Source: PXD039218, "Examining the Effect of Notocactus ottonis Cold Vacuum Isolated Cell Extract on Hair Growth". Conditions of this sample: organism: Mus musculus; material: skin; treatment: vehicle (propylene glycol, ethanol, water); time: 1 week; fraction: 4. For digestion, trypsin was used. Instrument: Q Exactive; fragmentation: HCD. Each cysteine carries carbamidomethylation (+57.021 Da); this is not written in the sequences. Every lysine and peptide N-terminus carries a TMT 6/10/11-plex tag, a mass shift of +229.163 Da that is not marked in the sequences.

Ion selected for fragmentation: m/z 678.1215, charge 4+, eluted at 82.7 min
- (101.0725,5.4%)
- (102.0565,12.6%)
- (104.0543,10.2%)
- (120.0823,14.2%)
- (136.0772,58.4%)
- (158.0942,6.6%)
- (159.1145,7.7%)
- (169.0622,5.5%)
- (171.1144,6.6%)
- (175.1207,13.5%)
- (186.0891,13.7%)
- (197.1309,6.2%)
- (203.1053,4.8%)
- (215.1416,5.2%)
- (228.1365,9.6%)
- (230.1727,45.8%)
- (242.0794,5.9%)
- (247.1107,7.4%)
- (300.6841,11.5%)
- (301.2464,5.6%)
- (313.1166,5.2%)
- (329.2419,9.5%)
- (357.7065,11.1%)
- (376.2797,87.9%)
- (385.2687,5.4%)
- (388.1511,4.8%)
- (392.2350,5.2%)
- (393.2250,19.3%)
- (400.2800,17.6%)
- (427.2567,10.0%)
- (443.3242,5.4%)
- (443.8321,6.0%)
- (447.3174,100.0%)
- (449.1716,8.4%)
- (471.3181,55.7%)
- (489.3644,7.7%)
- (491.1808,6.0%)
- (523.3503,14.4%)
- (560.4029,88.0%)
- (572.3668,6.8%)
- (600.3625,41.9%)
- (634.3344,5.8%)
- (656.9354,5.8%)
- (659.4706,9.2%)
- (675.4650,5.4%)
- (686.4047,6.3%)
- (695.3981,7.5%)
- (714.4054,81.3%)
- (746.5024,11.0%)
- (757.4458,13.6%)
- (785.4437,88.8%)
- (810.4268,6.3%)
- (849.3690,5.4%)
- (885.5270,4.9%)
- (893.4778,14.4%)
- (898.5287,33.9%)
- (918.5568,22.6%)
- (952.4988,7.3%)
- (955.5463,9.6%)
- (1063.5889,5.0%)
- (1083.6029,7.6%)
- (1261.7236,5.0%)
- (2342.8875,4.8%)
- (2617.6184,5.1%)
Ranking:
- VAAENAIGQSDYTEIGDSVLAK | firm, 99%
Mods: only the fixed ones | Calculated mass: 2708.4274 Da | Intensity explained: 75% | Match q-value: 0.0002 | Source protein: Titin (Ttn, A2ASS6) | Residues: 15946-15967 | Neutral mass: 2708.457 Da
Peak identities: 101.07 = immonium Q, 102.06 = immonium E, 136.08 = immonium Y, 158.09 = int. NA-CO, 171.11 = int. IG, 186.09 = int. NA, 230.17 = intact tag, 301.25 = a1, 329.24 = b1, 376.28 = y1, 388.15 = int. GQSD, 400.28 = b2, 443.32 = a3, 447.32 = y2, 471.32 = b3, 560.40 = y3, 572.37 = a4, 600.36 = b4, 659.47 = y4, 714.41 = b5, 746.50 = y5, 757.45 = a6, 785.44 = b6, 898.53 = b7, 918.56 = y7, 955.55 = b8, 1083.60 = b9, 1261.72 = y10